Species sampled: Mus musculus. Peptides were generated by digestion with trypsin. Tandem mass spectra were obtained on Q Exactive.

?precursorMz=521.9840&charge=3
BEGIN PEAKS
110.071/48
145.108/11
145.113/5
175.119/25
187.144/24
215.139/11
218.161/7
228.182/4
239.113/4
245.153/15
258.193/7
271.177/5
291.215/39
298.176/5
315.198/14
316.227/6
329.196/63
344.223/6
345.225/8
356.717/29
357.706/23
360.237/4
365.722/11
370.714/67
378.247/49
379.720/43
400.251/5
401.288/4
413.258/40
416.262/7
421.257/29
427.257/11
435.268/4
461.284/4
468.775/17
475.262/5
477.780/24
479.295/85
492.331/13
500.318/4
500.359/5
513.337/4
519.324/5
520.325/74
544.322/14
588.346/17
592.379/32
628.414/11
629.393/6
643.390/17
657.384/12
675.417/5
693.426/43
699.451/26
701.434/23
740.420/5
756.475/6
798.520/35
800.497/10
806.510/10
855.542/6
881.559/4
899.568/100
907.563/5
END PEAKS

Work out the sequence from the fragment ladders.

The precursor appears at m/z 521.9840 with charge 3+; its neutral mass is 1562.930 Da.

y series, read from the C-terminus, starting from water plus a proton (19.018):
y1 291.215: +272.197 = K(+144.10)
y2 378.247: +87.032 = S
y3 479.295: +101.048 = T
y4 592.379: +113.084 = L/I
y5 693.426: +101.047 = T
y6 806.510: +113.084 = L/I
y7 907.563: +101.053 = T
Subtracting the last y ion from MH+: 656.37 = a stretch that the mass alone does not identify

Reading from the N-terminal end, the b series starts at a proton (1.007):
b1 258.193: +257.186 = L/I with the terminal +144.10
b2 421.257: +163.064 = Y
b3 520.325: +99.068 = V
b4 657.384: +137.059 = H

matched_peptide = [+144.1021]-LYVHTLTITSK[+144.1021]; calculated_mass = 1562.928 Da. The masses do not tell L from I, so that choice is not read from the ladders.

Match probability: 99%
Ion assignments:
479.295 → y3
520.325 → b3
370.714 → b5-H2O 2+
329.196 → b4 2+
378.247 → y2
110.071 → imm(H)
693.426 → y5
379.720 → b5 2+
291.215 → y1
592.379 → y4
421.257 → b2
187.144 → int(TL-CO)
477.780 → b7-H2O 2+
492.331 → a3
657.384 → b4
145.108 → cleaved tag
215.139 → int(TL)
427.257 → b6-H2O 2+
806.510 → y6
258.193 → b1
629.393 → a4
740.420 → b5-H2O
675.417 → y5-H2O
907.563 → y7
461.284 → y3-H2O
360.237 → y2-H2O
239.113 → int(HT)